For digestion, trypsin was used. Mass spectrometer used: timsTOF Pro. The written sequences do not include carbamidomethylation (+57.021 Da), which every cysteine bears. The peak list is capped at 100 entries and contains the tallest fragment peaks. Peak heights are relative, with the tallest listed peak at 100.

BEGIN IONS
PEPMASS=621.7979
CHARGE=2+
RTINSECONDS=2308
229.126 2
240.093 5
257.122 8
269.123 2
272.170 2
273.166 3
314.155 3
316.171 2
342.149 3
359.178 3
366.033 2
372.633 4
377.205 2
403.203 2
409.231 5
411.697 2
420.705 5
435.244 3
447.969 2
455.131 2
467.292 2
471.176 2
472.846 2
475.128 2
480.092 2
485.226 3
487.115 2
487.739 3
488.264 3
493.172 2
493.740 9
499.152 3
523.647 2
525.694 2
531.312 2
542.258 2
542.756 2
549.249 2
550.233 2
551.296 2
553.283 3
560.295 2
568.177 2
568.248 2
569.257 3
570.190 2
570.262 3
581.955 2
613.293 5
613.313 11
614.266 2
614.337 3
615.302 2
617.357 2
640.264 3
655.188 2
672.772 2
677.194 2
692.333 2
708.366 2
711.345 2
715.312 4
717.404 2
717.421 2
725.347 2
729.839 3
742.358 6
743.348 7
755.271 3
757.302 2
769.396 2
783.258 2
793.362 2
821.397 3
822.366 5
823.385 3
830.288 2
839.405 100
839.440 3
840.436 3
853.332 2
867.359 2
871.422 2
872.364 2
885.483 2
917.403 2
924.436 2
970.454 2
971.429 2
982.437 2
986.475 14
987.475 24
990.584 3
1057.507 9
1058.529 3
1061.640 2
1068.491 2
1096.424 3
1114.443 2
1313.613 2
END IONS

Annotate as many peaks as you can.
a3 229.126; b3-NH3 240.093; b3 257.122; y2 272.170; y3 409.231; y7-NH3++ 411.697; y8-NH3++ 485.226; y8++ 493.740; int. PEGFH 568.248; precursor-NH3++ 613.293; y5 613.313; y6-NH3 725.347; y6 742.358; y7-H2O 821.397; y7-NH3 822.366; y7 839.405; b9 971.429; y8 986.475; y9 1057.507; b10 1068.491

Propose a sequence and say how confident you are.
NAAFPEGFHPR (very high, 99%)

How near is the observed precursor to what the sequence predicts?
The theoretical value, m/z 621.8044, yields a relative error of -10.4 ppm.

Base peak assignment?
At m/z 839.405: y7, corresponding to the last 7 residues (PEGFHPR), charge 1+.